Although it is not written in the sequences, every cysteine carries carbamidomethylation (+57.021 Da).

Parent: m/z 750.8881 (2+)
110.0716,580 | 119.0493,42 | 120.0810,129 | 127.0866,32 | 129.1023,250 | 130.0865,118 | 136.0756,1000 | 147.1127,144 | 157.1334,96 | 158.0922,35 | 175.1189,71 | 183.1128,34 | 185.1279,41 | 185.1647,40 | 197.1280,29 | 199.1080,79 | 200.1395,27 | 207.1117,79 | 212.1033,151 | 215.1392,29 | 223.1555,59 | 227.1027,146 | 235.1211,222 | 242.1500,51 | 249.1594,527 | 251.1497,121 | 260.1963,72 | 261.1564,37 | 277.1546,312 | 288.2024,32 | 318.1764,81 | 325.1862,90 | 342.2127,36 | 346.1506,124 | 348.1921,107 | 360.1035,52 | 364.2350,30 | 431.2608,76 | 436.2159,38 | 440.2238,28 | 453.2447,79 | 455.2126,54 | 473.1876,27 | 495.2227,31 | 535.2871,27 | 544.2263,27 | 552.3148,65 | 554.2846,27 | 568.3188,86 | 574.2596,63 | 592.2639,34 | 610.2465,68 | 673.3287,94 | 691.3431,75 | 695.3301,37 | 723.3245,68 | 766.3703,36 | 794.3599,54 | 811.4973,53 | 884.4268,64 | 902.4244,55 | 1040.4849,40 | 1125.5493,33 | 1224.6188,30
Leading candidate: LYALDDELHLGNK
Assignment confidence: 99%
Runners-up: -
Mods: none; Formula: C67H105N17O22; Backbone bonds with an ion: 7 of 12; Residues the ladder does not order: L1-Y2, L4-L8
Fragment annotation: y1 (147.1127); y2 (261.1564); y3 (318.1764); y4 (431.2608); y5 (568.3188); y11 (1224.6188); b2 (277.1546); b3 (348.1921); y1-H2O (129.1023); y1-NH3 (130.0865); a2 (249.1594); int AL-CO (157.1334); int AL (185.1279); int LH-CO (223.1555); int LH (251.1497); int DDE (360.1035); int LHL (364.2350); int LDDE (473.1876); int DELH (495.2227); imm H (110.0716); imm Y (136.0756)

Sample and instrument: Proteins were digested with trypsin. Fragment ions were generated by HCD.